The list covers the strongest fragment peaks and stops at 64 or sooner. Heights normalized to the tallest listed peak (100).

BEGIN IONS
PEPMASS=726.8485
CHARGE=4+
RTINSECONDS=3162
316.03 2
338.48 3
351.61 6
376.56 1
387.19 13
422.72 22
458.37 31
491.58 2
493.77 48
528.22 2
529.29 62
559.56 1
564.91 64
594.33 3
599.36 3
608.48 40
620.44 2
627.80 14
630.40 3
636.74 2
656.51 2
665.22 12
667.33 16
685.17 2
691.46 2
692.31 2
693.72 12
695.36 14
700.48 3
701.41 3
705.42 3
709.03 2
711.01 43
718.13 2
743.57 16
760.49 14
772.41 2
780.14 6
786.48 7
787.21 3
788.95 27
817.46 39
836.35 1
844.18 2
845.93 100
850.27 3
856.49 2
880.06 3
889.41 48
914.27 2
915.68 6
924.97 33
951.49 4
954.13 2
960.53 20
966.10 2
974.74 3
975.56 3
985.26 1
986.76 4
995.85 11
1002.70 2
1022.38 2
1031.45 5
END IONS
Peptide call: [+229.1629]-GGGSAAAAAAAAASGGGVSPDN[+0.9840]SIEHSDYR
Certainty: probable, 90%
PTMs: a TMT 6/10/11-plex tag on the N-terminus and deamidation on N22; Elemental formula: C116[13C]4H187N36[15N]O47; Theoretical neutral mass: 2903.3485 Da; Backbone bonds with an ion: 13 of 29; Taxon: Homo sapiens; Observed mass: 2903.365 Da
Fragment ions: 667.33 = y11++ | 711.01 = y12++ | 760.49 = y13++ | 788.95 = y14++ | 817.46 = y15++ | 845.93 = y16++ | 889.41 = y17++ | 924.97 = y18++ | 960.53 = y19++ | 995.85 = y20++ | 1031.45 = y21++ | 630.40 = b6 | 772.41 = b8 | 665.22 = b16++ | 693.72 = b17++ | 786.48 = b19++ | 627.80 = b15-H2O++ or b15-NH3++

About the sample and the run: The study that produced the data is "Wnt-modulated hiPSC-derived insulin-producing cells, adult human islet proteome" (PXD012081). The biological material was derived from Homo sapiens. Recorded for this sample: run type: fraction series; material: hiPSC-derived pancreatic endocrine cells and adult pancreatic islets (mixed in TMT pool); extract: basic pH reversed-phase peptide fraction. Cleaved with trypsin. Mass spectrometer: Orbitrap Fusion. Fragmentation method: CID. Fragment m/z values are accurate only to about 0.5.